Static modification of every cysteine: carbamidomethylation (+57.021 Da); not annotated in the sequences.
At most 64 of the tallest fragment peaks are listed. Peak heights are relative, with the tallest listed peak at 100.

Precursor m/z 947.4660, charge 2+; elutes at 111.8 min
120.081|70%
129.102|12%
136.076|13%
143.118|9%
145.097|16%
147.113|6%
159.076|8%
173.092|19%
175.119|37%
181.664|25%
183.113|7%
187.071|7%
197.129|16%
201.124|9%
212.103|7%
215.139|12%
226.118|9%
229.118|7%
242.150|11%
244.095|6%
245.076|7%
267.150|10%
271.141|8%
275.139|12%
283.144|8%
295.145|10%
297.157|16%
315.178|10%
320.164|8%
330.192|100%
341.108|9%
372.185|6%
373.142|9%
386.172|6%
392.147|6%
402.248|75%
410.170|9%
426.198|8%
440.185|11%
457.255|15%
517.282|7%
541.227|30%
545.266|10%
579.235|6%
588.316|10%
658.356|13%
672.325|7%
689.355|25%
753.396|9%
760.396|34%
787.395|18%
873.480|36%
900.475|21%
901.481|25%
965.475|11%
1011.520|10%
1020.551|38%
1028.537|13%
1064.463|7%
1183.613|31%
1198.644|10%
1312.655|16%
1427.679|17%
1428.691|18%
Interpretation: TAFFDEYFLATADAGVR [very likely]
Modifications: none | Theoretical neutral mass: 1892.8945 Da | Error: +12.1 ppm | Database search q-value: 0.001 | Organism: Mycobacterium tuberculosis | Observed mass: 1892.917 Da
Fragment assignments:
m/z 175.119: y1
m/z 402.248: y4
m/z 517.282: y5
m/z 588.316: y6
m/z 689.355: y7
m/z 760.396: y8
m/z 873.480: y9
m/z 1020.551: y10
m/z 1183.613: y11
m/z 1312.655: y12
m/z 1427.679: y13
m/z 173.092: b2
m/z 320.164: b3
m/z 672.325: y7-NH3
m/z 372.185: y8-NH3(2+)
m/z 145.097: a2
m/z 159.076: int(AD-CO)
m/z 187.071: int(AD)
m/z 244.095: int(DAG)
m/z 245.076: int(DE)
m/z 267.150: int(FF-CO)
m/z 295.145: int(FF)
m/z 392.147: int(FDE)
m/z 410.170: int(FFD)
m/z 440.185: int(EYF)
m/z 120.081: immonium F
m/z 136.076: immonium Y
m/z 1428.691: y13 isotope

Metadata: The sample is from Mycobacterium tuberculosis H37Rv. Digest: trypsin. The instrument was Orbitrap Eclipse.